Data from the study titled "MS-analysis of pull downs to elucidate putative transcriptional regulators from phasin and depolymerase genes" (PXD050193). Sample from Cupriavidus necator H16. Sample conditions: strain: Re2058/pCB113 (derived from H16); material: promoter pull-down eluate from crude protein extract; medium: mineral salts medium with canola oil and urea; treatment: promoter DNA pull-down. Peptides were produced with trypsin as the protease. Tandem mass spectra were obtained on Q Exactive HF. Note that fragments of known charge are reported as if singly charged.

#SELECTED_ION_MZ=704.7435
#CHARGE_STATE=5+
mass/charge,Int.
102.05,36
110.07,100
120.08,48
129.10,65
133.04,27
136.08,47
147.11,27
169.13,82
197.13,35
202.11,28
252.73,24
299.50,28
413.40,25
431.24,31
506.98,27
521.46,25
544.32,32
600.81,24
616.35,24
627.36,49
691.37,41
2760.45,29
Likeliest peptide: TGFVHQAVIADHPDLSGHEVYAC[+57.0215]GAPVM[+15.9949]INAAR
P(correct): 60%
Precursor neutral mass: 3518.681 Da
Matched peaks:
- 102.05: Imm-E
- 110.07: Imm-H
- 120.08: Imm-F
- 133.04: Imm-C(cam)
- 136.08: Imm-Y
- 431.24: y(4)
- 544.32: y(5)
- 627.36: y(6)-CH4SO
- 691.37: y(6)